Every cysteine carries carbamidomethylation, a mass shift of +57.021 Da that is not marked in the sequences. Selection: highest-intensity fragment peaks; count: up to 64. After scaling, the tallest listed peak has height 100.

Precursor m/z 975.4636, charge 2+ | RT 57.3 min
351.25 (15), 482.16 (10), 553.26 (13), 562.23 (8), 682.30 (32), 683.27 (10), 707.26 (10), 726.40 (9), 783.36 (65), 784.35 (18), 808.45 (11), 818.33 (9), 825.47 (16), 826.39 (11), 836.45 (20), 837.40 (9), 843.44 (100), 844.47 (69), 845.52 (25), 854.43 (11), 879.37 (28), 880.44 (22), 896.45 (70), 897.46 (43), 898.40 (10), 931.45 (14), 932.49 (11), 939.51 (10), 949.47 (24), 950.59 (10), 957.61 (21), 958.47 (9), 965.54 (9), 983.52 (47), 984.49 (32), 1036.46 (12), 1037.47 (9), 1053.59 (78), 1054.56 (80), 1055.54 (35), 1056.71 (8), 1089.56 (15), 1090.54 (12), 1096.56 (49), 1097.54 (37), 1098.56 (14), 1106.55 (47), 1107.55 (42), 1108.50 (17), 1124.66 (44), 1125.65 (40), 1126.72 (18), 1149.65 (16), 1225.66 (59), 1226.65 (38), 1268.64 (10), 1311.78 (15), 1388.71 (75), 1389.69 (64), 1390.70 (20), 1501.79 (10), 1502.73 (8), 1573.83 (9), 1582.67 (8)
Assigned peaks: 351.25 is y3, 482.16 is y4, 553.26 is y5, 682.30 is y6, 783.36 is y7, 896.45 is y8, 983.52 is y9, 1096.56 is y10, 1225.66 is y11, 1388.71 is y12, 1501.79 is y13, 562.23 is b5, 854.43 is b7, 1054.56 is b9, 1268.64 is b11, 707.26 is b6-18, 949.47 is b8-18, 1036.46 is b9-18, 1149.65 is b10-18, 939.51 is a8, 836.45 is b7-18 or y15-18(2+), 683.27 is y6+i, 784.35 is y7+i, 897.46 is y8+i, 950.59 is b8-18+i, 984.49 is y9+i, 1037.47 is b9-18+i, 1055.54 is b9+i, 1097.54 is y10+i, 1226.65 is y11+i, 1389.69 is y12+i, 1502.73 is y13+i
Ranked matches:
  MESTLYELSLTEAMGFK	99%
Mods: none
Formula: C86H136N18O29S2
Calculated mass: 1948.9162 Da
Mass error: -1.8 ppm
Backbone bonds with an ion: 11 of 16
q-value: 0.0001
Protein match: Uncharacterized protein (CHLRE_12g527850v5, A8J5C3)
Position in protein: 253-269
Protein's organism: Chlamydomonas reinhardtii
Measured neutral mass: 1948.913 Da
Residues the ladder does not order: M1-T4, G15-K17

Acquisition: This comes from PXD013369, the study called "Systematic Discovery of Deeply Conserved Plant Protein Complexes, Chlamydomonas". The sample is from Chlamydomonas reinhardtii. Conditions of this sample: run type: fraction series; material: whole cells; fraction: 50. Protease used: trypsin. Fragmentation type: CID. The fragment scans are low resolution (about ±0.5 m/z).